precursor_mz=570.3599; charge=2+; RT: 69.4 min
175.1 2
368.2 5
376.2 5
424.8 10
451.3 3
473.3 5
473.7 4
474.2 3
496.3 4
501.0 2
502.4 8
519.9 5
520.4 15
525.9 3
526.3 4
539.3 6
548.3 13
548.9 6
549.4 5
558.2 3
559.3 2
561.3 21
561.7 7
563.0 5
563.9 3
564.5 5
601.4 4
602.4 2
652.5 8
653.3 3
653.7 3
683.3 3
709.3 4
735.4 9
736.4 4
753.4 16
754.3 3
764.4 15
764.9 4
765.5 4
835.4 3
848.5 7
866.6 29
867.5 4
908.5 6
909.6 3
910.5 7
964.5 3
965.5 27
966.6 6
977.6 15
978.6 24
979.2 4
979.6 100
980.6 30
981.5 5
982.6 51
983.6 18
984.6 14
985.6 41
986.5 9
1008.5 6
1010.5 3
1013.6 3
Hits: {"[TMTpro]-AYLTLVR": "confident"}
Calculated mass: 1138.7035 Da
Precursor error: +1.5 ppm
Intensity explained: 26%
Bonds covered: 6 of 6
Precursor neutral mass: 1138.705 Da
Interpreted peaks: {"y1": 175.1, "b1": 376.2, "b2": 539.3, "precursor-H2O^2+": 561.3, "y5": 601.4, "b3": 652.5, "b3 13C": 653.3, "b4-H2O": 735.4, "b4-H2O 13C": 736.4, "b4": 753.4, "b4 13C": 754.3, "y6": 764.4, "b5-H2O": 848.5, "b5": 866.6, "b5 13C": 867.5, "b6": 965.5, "b6 13C": 966.6}

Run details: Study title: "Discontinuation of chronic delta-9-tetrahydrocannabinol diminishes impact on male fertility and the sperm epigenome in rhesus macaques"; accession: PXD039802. The origin of the sample is Macaca mulatta. The digesting enzyme was trypsin. Instrument = Orbitrap Fusion. Fragments were measured at unit resolution, so match them within 0.5 m/z.